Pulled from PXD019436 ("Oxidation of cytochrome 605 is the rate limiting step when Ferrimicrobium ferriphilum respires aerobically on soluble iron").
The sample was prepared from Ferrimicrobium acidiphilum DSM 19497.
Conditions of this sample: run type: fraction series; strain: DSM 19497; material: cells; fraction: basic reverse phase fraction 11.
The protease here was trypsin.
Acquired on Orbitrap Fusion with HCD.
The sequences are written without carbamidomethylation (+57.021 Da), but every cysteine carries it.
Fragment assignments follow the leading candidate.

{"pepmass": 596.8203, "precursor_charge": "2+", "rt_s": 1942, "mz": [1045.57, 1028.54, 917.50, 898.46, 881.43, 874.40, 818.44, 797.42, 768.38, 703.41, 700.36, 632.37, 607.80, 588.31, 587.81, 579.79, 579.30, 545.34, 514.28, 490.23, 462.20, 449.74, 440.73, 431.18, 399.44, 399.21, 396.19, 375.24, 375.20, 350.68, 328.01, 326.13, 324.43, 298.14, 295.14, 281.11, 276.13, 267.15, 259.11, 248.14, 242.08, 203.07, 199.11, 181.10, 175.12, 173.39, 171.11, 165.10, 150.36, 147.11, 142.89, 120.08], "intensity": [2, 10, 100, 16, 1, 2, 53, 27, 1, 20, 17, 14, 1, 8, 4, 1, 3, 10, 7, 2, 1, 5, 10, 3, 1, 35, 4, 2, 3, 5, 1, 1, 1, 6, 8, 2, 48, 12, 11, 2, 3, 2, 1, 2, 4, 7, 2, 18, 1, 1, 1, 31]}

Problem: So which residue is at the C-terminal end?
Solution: Arginine, symbol R.

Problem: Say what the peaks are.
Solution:
| m/z | ion |
|---|---|
| 175.12 | y1 |
| 545.34 | y5 |
| 632.37 | y6 |
| 703.41 | y7 |
| 818.44 | y8 |
| 917.50 | y9 |
| 1045.57 | y10 |
| 276.13 | b2 |
| 375.20 | b3 |
| 490.23 | b4 |
| 1028.54 | y10-NH3 |
| 514.28 | y10-H2O^2 |
| 259.11 | b2-NH3 |
| 248.14 | a2 |
| 588.31 | prec-NH3^2 |
| 171.11 | internal GL |
| 120.08 | F immonium |

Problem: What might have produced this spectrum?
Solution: FQVDASGLSLR
Estimated probability: 0.99

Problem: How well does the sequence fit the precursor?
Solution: Using the theoretical m/z of 596.8197, one obtains an error of +1.1 ppm.